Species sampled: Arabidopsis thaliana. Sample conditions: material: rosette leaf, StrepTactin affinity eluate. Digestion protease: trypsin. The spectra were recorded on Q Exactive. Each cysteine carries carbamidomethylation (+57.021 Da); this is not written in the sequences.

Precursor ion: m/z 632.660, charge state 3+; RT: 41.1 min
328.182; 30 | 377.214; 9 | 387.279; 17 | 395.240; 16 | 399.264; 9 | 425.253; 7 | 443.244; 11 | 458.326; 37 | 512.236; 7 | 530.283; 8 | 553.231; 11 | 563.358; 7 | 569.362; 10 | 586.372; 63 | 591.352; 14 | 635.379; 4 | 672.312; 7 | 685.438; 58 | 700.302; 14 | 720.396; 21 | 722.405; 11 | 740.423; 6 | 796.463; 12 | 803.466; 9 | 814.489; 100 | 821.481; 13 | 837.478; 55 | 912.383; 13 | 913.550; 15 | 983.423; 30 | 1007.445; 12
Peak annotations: 387.279: y3, 586.372: y5, 685.438: y6, 814.489: y7, 913.550: y8, 553.231: b4, 700.302: b5, 912.383: b7, 983.423: b8, 796.463: y7-H2O, 672.312: a5, 512.236: int(PDAVE)
Proposed peptides:
1. IEYM[Oxidation]FPDAVEVQALVR [0.99]
PTMs: oxidation on M4 | Chemical formula: C86H134N20O26S | Monoisotopic mass: 1894.9499 Da | Matched intensity: 55% | Backbone bonds with an ion: 8 of 15 | Neutral mass: 1894.958 Da | Residues whose order the peaks leave open: I1-M4, P6-D7, Q12-A13, L14-R16
Likely interfering peptide: LVDVPPLSPVEV, charge 2, m/z 632.37; its peaks: 530.283: y5, 740.423: y7, 821.481: b8, 837.478: y8